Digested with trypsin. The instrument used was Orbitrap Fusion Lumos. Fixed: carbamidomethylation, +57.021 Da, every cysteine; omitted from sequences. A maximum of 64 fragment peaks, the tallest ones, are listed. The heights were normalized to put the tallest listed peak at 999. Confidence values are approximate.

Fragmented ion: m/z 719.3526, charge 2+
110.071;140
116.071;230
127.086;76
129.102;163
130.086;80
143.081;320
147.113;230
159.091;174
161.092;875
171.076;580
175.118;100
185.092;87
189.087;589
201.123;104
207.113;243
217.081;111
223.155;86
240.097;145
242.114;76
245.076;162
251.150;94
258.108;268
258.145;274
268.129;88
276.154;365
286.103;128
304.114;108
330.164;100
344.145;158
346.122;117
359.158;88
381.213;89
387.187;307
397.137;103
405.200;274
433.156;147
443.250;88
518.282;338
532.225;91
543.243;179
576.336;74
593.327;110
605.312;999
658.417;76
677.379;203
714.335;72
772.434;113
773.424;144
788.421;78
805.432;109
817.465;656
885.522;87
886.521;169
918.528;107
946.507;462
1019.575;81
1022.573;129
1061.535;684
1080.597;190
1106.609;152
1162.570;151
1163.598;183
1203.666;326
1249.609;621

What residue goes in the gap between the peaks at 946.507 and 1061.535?
The observed gap, 115.028, agrees with the residue mass of aspartate (D), 115.027.

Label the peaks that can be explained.
mz,ion
129.102,y1-H2O
130.086,y1-NH3
147.113,y1
161.092,a2
171.076,b2-H2O
189.087,b2
201.123,int(LS)
217.081,int(TD)
245.076,int(DE)
258.108,b3-H2O
258.145,y2-H2O
276.154,y2
286.103,int(STD-H2O)
304.114,int(STD)
330.164,int(SLE)
344.145,int(DEV)
346.122,int(TDE)
359.158,b4-H2O
387.187,y3-H2O
405.200,y3
433.156,int(STDE)
443.250,int(LSLE)
518.282,y4
605.312,y5
817.465,y7
946.507,y8
1061.535,y9
1249.609,y11

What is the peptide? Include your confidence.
{"TSSTDEVLSLEEK": "99%"}

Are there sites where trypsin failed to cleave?
There are none.

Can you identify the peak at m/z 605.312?
Ion: y5. m/z: 605.312. Corresponds to the last 5 residues (SLEEK), charge 1+.